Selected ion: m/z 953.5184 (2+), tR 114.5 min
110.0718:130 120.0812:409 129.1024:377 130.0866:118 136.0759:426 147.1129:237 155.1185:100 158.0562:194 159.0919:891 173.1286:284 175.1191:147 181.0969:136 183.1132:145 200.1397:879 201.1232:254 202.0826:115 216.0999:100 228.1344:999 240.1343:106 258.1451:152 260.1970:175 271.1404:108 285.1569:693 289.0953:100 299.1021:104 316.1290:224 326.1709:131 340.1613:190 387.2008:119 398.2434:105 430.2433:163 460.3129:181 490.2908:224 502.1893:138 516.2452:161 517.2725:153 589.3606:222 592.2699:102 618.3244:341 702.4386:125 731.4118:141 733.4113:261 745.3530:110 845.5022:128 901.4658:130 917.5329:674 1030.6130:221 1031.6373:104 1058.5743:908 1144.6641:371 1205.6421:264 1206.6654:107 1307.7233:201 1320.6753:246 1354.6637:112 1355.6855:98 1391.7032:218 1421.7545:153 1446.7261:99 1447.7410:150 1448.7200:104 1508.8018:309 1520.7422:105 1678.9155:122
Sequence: NIGLSNYNISQIETVLK
Reliability: 99%
PTMs: none; Molecular formula: C84H140N22O28; Theoretical neutral mass: 1905.0207 Da; Error: +0.8 ppm; Explained intensity: 49%; Species: Tenebrio molitor; Residues the ladder does not order: N1-I2, S10-Q11, T14-V15
Annotated peaks: y1-H2O 129.1024, y1-NH3 130.0866, imm. Y 136.0759, y1 147.1129, a2 200.1397, int(SN) 202.0826, int(SQ) 216.0999, b2 228.1344, int(GLS-H2O) 240.1343, int(GLS) 258.1451, y2 260.1970, b3 285.1569, b4 398.2434, y4 460.3129, y5 589.3606, y6 702.4386, b7-NH3 745.3530, y8 917.5329, y9 1030.6130, y10 1144.6641, y11 1307.7233, y12 1421.7545, b13 1446.7261, b13 13C 1447.7410, y13 1508.8018, y15 1678.9155
Likely interfering peptide: SLWEADFPEVSGVTLEK, 2+, precursor 953.98. Ions: b2 201.1232, b3 387.2008, y4 490.2908, b4 516.2452, y7 733.4113, y10 1058.5743, y11 1205.6421, y12 1320.6753, y13 1391.7032, y14 1520.7422

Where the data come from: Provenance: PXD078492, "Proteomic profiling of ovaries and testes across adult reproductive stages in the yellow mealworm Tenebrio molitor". Source species: Tenebrio molitor. Conditions of this sample: material: ovary; time: 1 days post-eclosion. Cleavage enzyme: trypsin. Tandem mass spectra were obtained on Q Exactive HF by means of HCD fragmentation.